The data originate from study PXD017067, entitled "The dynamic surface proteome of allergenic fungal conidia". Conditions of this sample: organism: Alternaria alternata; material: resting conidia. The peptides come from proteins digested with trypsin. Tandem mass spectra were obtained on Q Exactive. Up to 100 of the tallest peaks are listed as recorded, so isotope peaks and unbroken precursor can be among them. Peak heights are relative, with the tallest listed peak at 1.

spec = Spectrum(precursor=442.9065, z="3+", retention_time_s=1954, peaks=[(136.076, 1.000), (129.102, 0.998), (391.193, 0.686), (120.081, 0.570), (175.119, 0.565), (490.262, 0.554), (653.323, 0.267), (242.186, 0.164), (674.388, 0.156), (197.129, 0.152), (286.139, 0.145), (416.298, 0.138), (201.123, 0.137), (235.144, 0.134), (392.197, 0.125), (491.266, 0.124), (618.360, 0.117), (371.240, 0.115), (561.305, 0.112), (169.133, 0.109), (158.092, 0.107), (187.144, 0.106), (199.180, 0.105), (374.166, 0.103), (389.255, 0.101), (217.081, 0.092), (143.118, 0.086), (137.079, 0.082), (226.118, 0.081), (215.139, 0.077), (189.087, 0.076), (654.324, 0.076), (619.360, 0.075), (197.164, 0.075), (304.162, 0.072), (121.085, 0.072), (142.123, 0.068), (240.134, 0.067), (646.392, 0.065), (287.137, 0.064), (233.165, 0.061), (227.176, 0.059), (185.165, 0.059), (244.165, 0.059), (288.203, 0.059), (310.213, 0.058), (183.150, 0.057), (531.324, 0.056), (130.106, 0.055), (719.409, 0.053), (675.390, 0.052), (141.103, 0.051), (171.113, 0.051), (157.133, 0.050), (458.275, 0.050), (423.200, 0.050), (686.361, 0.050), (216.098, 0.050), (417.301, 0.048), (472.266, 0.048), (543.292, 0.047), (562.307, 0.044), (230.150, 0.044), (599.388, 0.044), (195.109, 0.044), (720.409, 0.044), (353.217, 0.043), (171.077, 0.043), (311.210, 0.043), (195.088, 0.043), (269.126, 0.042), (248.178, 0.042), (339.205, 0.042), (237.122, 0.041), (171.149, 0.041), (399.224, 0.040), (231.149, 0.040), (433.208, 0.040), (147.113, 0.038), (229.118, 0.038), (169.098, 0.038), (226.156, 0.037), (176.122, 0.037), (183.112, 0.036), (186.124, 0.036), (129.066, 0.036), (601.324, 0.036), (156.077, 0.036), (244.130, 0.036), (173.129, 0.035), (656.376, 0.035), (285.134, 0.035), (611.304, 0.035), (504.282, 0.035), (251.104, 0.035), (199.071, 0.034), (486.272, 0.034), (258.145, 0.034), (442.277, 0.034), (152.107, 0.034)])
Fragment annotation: 175.119 (y1) | 304.162 (y2) | 391.193 (y3) | 490.262 (y4) | 653.323 (y5) | 389.255 (b3) | 504.282 (b4) | 561.305 (b5) | 674.388 (b6) | 158.092 (y1-NH3) | 287.137 (y2-NH3) | 374.166 (y3-NH3) | 237.122 (y4-NH3++) | 186.124 (b3-H2O++) | 486.272 (b4-H2O) | 244.130 (b4-NH3++) | 543.292 (b5-H2O) | 656.376 (b6-H2O) | 248.178 (a2) | 646.392 (a6) | 143.118 (int GL-CO) | 171.113 (int GL) | 189.087 (int SE-CO) | 199.071 (int SE-H2O) | 201.123 (int LD-CO) | 217.081 (int SE) | 229.118 (int LD) | 286.139 (int LDG) | 399.224 (int LDGL) | 433.208 (int FLDG) | 120.081 (F immonium) | 136.076 (Y immonium) | 121.085 (F immonium isotope) | 137.079 (Y immonium isotope) | 176.122 (y1 isotope) | 392.197 (y3 isotope) | 491.266 (y4 isotope) | 562.307 (b5 isotope) | 654.324 (y5 isotope) | 675.390 (b6 isotope)
Putative peptide: KFLDGLYVSER (prob. 0.98)
Monoisotopic mass: 1325.6980 Da
Share of listed intensity explained: 57%
Neutral mass: 1325.698 Da